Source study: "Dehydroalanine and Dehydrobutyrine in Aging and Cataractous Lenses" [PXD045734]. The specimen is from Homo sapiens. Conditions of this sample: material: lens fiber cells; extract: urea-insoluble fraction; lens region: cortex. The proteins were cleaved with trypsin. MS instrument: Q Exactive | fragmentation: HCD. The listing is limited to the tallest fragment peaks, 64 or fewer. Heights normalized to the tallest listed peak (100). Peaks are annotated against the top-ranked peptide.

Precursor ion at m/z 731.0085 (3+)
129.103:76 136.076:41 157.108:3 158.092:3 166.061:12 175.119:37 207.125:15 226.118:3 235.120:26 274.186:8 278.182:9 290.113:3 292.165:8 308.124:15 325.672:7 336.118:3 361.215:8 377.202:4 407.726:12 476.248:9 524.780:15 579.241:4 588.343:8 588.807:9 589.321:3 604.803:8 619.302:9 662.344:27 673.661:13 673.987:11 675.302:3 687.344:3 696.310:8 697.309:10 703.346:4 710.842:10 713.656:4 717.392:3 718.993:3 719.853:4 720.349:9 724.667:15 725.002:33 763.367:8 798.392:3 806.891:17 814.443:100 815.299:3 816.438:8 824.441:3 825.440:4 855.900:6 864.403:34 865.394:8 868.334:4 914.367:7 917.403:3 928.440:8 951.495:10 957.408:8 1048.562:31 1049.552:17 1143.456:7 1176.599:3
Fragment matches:
y1 175.119
y2 274.186
y3 361.215
y5 588.343
y6 717.392
y7 814.443
y7 2+ 407.726
y8 951.495
y8 2+ 476.248
y9 1048.562
y9 2+ 524.780
y11 1176.599
y11 2+ 588.807
y12 2+ 662.344
y13 2+ 719.853
y14 2+ 763.367
y15 2+ 806.891
y16 2+ 864.403
y17 2+ 928.440
y17 3+ 619.302
b3 336.118
b5 579.241
b8 868.334
b11 1143.456
y1-H2O 157.108
y1-NH3 158.092
y13-H2O 2+ 710.842
y15-NH3 2+ 798.392
y16-NH3 2+ 855.900
a3 308.124
precursor-H2O 3+ 725.002
internal PH-CO 207.125
internal GAP 226.118
internal PH 235.120
internal YK 292.165
Imm-Y 136.076
Top hit: GDYKDSSDFGAPHPQ(deam)VQSVR
Assignment confidence: 80%
Next best: GDYKDSSDFGAPHPQVQ(deam)SVR, probability 20%
Taxon: Homo sapiens